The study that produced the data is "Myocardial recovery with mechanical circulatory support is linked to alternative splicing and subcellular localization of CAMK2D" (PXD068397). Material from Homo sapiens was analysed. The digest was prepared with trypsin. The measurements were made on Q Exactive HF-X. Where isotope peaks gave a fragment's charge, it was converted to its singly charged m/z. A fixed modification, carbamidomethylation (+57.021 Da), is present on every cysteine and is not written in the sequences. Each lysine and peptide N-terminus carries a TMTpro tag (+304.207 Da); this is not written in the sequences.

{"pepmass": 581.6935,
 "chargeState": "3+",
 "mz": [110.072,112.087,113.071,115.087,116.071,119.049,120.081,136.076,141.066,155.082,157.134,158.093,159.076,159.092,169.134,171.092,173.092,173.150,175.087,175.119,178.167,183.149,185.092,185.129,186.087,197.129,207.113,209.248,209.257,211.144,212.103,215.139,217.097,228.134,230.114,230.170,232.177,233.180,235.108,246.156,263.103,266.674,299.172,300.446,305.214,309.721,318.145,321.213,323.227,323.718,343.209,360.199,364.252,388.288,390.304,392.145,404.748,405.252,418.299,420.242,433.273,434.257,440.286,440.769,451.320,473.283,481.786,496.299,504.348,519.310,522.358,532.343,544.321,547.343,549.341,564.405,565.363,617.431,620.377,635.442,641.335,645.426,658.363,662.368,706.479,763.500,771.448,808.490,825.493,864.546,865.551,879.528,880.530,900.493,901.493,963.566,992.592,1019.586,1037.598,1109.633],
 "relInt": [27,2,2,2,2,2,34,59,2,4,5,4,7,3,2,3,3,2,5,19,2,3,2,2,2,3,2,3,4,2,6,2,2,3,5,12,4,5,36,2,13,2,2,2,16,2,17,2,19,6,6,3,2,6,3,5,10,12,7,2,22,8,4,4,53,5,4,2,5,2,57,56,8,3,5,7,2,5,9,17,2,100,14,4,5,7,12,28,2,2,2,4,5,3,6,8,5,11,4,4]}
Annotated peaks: 136.076 = imm Y, 141.066 = internal TG-H2O, 155.082 = internal AT-H2O, 157.134 = internal AL-CO, 159.076 = internal TG, 173.092 = internal AT, 185.129 = internal AL, 207.113 = internal YA-CO, 212.103 = internal ATG-H2O, 230.114 = internal ATG, 235.108 = internal YA, 305.214 = tag ion, 433.273 = b1, 451.320 = y1, 504.348 = a2, 522.358 = y2, 532.343 = b2, 617.431 = a3, 635.442 = y3, 645.426 = b3, 706.479 = y4, 763.500 = y5, 808.490 = b4, 864.546 = y6, 879.528 = b5, 1019.586 = b7-H2O, 1037.598 = b7
Rank 1: QVIYATGALAK, 99%
Calculated mass: 1742.0588 Da; Error: -0.0 ppm; Intensity explained: 56%; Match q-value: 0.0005; Protein match: Myosin-7 (MYH7, P12883); Protein positions: 419-429; Taxon: Homo sapiens; Measured neutral mass: 1742.059 Da; Termini: one end was not made by the enzyme